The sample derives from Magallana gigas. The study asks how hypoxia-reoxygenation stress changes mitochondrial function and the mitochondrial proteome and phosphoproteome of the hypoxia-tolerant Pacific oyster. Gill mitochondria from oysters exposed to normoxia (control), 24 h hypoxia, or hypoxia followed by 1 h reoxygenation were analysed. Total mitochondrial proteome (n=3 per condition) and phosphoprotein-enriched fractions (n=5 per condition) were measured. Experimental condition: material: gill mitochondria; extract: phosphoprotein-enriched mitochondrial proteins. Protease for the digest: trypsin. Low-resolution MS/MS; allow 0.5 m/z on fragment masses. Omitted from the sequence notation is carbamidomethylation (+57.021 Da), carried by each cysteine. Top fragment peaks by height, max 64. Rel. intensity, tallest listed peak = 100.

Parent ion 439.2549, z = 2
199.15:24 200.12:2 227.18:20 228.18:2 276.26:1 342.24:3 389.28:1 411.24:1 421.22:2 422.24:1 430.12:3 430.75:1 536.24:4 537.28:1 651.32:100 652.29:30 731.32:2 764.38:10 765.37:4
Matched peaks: 389.28 y3; 536.24 y4; 651.32 y5; 764.38 y6; 227.18 b2; 342.24 b3; 731.32 b6; 199.15 a2; 430.12 parent-H2O 2+; 537.28 y4 13C; 652.29 y5 13C; 765.37 y6 13C
Interpretation: LLDFLEK [near certain]
PTMs: none | Elemental formula: C42H68N8O12 | Error: -0.5 ppm | Cleavages seen: 5 of 6